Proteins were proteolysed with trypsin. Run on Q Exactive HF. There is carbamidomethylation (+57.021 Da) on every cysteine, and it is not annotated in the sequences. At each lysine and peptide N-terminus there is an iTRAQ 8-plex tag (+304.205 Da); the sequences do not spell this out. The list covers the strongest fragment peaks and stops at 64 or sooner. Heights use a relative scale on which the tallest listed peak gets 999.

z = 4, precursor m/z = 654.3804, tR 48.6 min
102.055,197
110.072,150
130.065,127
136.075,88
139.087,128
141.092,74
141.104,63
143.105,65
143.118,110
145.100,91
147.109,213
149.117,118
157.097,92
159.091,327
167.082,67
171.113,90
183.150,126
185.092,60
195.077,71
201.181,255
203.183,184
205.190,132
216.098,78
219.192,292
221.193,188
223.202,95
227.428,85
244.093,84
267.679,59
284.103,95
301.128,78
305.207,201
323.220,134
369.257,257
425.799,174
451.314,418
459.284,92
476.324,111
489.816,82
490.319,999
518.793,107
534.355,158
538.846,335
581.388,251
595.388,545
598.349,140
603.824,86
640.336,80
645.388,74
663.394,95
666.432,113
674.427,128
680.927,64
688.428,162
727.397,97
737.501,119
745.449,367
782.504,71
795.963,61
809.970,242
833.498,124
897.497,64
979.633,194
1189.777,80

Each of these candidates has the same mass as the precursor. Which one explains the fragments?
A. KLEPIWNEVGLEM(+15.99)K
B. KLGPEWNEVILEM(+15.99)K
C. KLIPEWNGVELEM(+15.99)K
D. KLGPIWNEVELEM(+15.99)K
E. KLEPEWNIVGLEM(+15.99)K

The answer is A. Matched b and y ions stand at 15 for A, 6 for B, 10 for C, 6 for D and 11 for E.

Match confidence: 99%
Marked peaks: 451.314 y1; 598.349 y2; 727.397 y3; 897.497 y5; 737.501 b1; 369.257 b1++; 425.799 b2++; 979.633 b3; 490.319 b3++; 538.846 b4++; 1189.777 b5; 595.388 b5++; 688.428 b6++; 745.449 b7++; 809.970 b8++; 534.355 y2-CH4SO; 663.394 y3-CH4SO; 833.498 y5-CH4SO; 143.118 internal-GL-CO; 157.097 internal-VG; 171.113 internal-GL; 216.098 internal-NE-CO; 244.093 internal-NE; 301.128 internal-WN; 102.055 imm(E); 159.091 imm(W)